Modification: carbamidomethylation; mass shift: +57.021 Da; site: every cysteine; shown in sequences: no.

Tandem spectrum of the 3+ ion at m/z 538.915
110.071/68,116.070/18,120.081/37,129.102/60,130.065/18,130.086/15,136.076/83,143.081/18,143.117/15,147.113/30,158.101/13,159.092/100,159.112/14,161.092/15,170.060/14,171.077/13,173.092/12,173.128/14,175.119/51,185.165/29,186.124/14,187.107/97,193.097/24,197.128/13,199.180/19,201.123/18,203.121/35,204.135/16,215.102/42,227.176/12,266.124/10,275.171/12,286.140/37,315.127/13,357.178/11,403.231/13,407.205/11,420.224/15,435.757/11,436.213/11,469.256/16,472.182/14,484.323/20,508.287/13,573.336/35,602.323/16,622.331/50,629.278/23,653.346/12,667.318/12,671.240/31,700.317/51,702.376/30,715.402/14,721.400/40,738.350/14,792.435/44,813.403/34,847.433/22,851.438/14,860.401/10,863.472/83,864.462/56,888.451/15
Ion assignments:
147.113	y1
204.135	y2
469.256	y4
629.278	y5
700.317	y6
813.403	y7
407.205	y7²⁺
129.102	y1-H2O
130.086	y1-NH3
186.124	y2-H2O
187.107	y2-NH3
671.240	b6-H2O
110.071	H immonium
159.092	W immonium
Peptide candidates:
#1 QSDWDGIIACHQGK [fairly confident]
Modifications: only the fixed ones | Formula: C68H103N21O23S | Calculated mass: 1613.7256 Da | Bonds covered: 6 of 13 | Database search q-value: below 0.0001 | Residues whose order the peaks leave open: Q1-I7, H11-Q12
Further peaks fit a co-eluting peptide: DVAAVNGLYR (2+), giving y1 175.119, b2 215.102, b3 286.140, b4 357.178, y4 508.287, y5 622.331, y6 721.400, y7 792.435, y8 863.472

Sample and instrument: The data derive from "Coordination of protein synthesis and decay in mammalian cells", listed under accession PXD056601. The material is from Mus musculus. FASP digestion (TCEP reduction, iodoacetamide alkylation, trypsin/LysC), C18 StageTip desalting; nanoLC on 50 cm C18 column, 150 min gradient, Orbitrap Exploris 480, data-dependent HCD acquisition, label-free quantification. Proteins were cut into peptides with trypsin. Instrument: Orbitrap Exploris 480, HCD.